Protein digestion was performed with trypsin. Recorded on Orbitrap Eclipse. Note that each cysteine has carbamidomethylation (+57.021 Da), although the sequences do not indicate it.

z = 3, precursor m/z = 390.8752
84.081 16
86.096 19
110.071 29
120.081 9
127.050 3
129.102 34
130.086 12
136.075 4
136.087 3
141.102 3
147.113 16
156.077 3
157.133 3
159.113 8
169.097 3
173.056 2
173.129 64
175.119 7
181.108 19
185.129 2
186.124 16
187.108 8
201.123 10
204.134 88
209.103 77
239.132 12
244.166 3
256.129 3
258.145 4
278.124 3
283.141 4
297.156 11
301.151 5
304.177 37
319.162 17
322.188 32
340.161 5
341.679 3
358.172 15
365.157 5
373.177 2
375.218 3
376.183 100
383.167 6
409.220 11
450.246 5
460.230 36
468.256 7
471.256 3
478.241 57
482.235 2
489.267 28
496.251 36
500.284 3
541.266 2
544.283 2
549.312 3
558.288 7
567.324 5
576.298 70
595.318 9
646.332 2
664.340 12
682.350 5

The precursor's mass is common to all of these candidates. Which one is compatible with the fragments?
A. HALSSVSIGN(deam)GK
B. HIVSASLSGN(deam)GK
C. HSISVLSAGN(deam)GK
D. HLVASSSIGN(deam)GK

Candidate A: HALSSVSIGN(deam)GK. b and y ions matched in the spectrum: 13 for A, 6 for B, 4 for C and 9 for D.

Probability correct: 99%
Ion assignments: 147.113 is y1, 204.134 is y2, 319.162 is y3, 376.183 is y4, 489.267 is y5, 576.298 is y6, 209.103 is b2, 322.188 is b3, 409.220 is b4, 496.251 is b5, 595.318 is b6, 682.350 is b7, 341.679 is b7 2+, 129.102 is y1-H2O, 130.086 is y1-NH3, 186.124 is y2-H2O, 187.108 is y2-NH3, 301.151 is y3-H2O, 358.172 is y4-H2O, 558.288 is y6-H2O, 304.177 is b3-H2O, 478.241 is b5-H2O, 664.340 is b7-H2O, 181.108 is a2, 468.256 is a5, 567.324 is a6, 157.133 is internal AL-CO, 173.056 is internal GN(deam), 173.129 is internal LS-CO, 185.129 is internal AL, 201.123 is internal LS, 258.145 is internal SIG, 84.081 is imm K-NH3, 86.096 is imm L/I, 110.071 is imm H